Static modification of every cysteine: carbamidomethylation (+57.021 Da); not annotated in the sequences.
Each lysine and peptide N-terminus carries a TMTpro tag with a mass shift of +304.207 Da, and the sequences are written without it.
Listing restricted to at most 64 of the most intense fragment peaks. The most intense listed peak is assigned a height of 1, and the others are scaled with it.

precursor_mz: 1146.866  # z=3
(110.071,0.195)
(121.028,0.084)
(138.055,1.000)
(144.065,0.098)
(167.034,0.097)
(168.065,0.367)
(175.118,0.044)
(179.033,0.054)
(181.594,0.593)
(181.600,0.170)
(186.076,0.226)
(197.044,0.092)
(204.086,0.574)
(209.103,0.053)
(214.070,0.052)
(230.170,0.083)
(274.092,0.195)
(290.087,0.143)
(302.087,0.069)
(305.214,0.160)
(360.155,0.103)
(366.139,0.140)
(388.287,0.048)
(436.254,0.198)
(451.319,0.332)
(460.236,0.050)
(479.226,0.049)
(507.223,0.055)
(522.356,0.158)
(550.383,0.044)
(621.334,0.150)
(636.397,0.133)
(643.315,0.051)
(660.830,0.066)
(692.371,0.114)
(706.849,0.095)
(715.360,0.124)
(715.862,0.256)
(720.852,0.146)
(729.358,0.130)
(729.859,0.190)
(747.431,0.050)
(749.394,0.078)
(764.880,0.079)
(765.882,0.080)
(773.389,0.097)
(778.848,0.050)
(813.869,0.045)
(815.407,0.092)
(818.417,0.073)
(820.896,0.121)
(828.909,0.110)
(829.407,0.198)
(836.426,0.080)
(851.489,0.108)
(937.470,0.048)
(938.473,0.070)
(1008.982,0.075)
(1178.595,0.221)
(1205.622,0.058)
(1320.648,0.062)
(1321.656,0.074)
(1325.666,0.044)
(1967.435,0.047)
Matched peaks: 451.319 y1 | 522.356 y2 | 636.397 y3 | 851.489 y5 | 1178.595 y8 | 1325.666 y9 | 720.852 y10 2+ | 436.254 b1 | 621.334 b3 | 692.371 b4 | 749.394 b5 | 836.426 b6 | 937.470 b7 | 813.869 b13 2+ | 747.431 y4-NH3 | 818.417 b6-H2O | 1320.648 b11-H3PO4 | 729.358 b12-H3PO4 2+ | 764.880 b13-H3PO4 2+ | 828.909 b14-H3PO4 2+ | 360.155 int PFD | 507.223 int PFDF | 110.071 immonium H | 305.214 intact tag | 729.859 b12-H3PO4 2+ 13C | 829.407 b14-H3PO4 2+ 13C | 1321.656 b11-H3PO4 13C
Best candidate: MGQAGSTIS(ph)NSHAQPFDFPDDSQNAK
Estimated confidence: 0.55
Next best: MGQAGSTISNS(ph)HAQPFDFPDDSQNAK (confidence 0.30); MGQAGST(ph)ISNSHAQPFDFPDDSQNAK (confidence 0.10)
The peaks do not settle the modification site.
From protein: Gap junction alpha-1 protein (Gja1, P23242)
Residues: 320-345

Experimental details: Organism: Mus musculus. Recorded for this sample: strain: Collaborative Cross strains (mixed in multiplex); material: heart; treatment: fasted 6 hours; extract: Fe-NTA phosphopeptide enrichment; multiplexed samples: male and female mice of 58 Collaborative Cross strains plus pooled reference. Proteolysis was carried out with trypsin. The data were collected using HCD fragmentation.